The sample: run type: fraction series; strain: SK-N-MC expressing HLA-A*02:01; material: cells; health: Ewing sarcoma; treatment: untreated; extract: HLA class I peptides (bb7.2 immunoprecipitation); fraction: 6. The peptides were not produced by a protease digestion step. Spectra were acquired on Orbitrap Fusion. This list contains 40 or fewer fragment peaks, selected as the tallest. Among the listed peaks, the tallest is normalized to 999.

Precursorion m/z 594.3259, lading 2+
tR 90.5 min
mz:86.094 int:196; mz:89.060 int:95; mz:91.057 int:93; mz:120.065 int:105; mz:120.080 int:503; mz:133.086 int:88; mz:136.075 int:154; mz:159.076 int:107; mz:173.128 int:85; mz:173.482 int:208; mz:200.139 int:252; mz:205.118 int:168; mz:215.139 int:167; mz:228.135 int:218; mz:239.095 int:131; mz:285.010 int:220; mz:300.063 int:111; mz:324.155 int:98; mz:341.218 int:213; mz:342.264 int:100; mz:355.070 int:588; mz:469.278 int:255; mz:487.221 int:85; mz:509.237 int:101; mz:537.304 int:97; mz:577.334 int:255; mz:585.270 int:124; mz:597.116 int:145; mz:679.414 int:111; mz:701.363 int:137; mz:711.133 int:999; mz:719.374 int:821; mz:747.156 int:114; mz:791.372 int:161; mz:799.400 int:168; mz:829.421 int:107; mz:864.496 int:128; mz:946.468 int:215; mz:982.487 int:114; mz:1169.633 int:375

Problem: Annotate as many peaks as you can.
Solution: 120.07 (y1), 324.16 (y3), 509.24 (y5), 719.37 (y7), 228.14 (b2), 341.22 (b3), 469.28 (b4), 679.41 (b6), 864.50 (b8), 159.08 (y2-18), 701.36 (y7-18), 829.42 (y8-18), 200.14 (a2), 120.08 (Imm-F)

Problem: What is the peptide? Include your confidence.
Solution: NLLQPIGQFGT - high

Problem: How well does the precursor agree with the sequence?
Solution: By calculation the m/z is 594.3246, which means an error of +2.2 ppm.

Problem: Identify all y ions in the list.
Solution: y1, y3, y5 and y7.